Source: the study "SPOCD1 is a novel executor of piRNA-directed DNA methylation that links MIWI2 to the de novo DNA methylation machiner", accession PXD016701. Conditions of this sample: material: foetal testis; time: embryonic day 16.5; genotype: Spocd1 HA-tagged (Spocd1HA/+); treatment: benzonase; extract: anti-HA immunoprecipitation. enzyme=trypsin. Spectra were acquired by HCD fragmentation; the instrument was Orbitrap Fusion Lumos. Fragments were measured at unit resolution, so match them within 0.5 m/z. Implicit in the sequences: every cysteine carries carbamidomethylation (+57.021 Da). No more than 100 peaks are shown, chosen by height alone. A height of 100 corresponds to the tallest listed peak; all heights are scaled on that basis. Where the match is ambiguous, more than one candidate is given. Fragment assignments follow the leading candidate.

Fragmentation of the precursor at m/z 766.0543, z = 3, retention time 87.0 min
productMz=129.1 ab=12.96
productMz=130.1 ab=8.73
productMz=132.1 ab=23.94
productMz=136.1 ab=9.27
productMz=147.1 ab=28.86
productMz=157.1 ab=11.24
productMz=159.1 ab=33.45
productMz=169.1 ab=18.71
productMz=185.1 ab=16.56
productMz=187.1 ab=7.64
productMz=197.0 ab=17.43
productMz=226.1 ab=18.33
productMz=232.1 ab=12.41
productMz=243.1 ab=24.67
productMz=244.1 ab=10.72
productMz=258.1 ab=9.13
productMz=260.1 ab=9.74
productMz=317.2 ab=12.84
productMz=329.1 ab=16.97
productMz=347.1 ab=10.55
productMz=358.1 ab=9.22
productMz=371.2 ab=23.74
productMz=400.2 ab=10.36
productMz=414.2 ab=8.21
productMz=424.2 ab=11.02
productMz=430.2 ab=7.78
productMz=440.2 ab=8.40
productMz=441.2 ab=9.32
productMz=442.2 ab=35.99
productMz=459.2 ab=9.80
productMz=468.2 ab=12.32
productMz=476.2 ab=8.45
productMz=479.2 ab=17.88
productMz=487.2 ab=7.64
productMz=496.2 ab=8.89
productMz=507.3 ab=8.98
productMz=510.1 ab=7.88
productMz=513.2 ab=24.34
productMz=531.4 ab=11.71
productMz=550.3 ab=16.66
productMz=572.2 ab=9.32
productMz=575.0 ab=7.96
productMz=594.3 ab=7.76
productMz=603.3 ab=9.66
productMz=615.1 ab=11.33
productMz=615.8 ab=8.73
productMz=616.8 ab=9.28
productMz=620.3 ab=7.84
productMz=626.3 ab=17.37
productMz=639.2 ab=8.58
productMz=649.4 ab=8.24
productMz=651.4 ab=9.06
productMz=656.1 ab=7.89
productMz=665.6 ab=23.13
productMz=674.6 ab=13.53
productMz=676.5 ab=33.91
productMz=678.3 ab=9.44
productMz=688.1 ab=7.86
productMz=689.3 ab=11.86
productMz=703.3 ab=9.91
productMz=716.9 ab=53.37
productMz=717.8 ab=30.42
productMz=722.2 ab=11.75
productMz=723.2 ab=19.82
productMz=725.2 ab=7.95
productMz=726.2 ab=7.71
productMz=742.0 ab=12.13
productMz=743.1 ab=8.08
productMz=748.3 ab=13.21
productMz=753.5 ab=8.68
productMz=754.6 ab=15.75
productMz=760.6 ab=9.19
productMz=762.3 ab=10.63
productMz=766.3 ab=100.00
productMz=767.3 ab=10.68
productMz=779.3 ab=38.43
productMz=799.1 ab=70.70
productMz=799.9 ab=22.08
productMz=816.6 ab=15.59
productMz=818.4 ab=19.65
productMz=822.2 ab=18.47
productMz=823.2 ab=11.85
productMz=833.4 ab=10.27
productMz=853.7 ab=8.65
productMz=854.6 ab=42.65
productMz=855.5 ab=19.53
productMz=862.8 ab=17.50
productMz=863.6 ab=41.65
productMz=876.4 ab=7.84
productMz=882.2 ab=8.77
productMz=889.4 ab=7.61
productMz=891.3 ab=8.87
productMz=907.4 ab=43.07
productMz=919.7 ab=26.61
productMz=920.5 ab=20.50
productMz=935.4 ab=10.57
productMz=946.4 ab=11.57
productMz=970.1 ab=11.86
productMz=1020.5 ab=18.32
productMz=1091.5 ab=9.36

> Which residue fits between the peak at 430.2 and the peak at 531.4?
The difference is 101.2, which corresponds to threonine (T), residue mass 101.0.

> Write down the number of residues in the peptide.
Number of residues: 21.

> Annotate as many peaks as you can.
799.1 = y15++, 442.2 = b4-NH3, 159.1 = y3++, 147.1 = y1, 919.7 = y17++, 243.1 = b2, 818.4 = y8, 226.1 = b2-NH3, 129.1 = y1-H2O, 317.2 = y3, 742.0 = y13++, 970.1 = y18++, 531.4 = y5, 946.4 = y9, 703.3 = y7, 459.2 = b4, 260.1 = y2, 1091.5 = y20++, 441.2 = b4-H2O, 572.2 = b5, 136.1 = Y immonium, 358.1 = b3, 430.2 = y4

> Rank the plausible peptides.
NQDTLQGGPYYLKDGDTIGIK
Assignment confidence: 99%

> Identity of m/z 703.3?
The peak at m/z 703.3 is assigned to y7, which represents the last 7 residues (GDTIGIK), charge 1+.

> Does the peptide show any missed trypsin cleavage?
Missed after K13; count 1.

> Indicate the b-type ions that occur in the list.
b2, b3, b4 and b5.

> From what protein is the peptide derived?
Ubiquitin carboxyl-terminal hydrolase 40 (Usp40, Q8BWR4), residues 1147 to 1167.